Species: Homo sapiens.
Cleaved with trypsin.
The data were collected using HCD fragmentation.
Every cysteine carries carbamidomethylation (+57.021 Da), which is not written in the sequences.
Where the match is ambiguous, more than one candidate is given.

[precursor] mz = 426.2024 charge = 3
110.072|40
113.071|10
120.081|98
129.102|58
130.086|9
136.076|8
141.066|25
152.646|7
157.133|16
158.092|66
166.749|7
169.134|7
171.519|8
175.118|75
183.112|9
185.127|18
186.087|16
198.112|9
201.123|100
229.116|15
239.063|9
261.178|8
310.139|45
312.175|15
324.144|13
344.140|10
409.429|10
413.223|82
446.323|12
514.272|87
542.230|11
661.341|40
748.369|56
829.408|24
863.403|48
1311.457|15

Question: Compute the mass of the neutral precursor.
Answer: With 1.00728 as the proton mass, (m/z − 1.00728) × 3 = 1275.585 Da.

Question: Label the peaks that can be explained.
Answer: 110.07 imm(H); 120.08 imm(F); 158.09 a(2); 175.12 y(1); 186.09 b(2); 198.11 y(3)-H2O 2+; 201.12 internal DL-CO; 229.12 internal DL; 312.18 y(2); 413.22 y(3); 514.27 y(4); 661.34 y(5); 748.37 y(6); 863.40 y(7)

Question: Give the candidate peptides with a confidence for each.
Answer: NADLDSFTTHR [secure]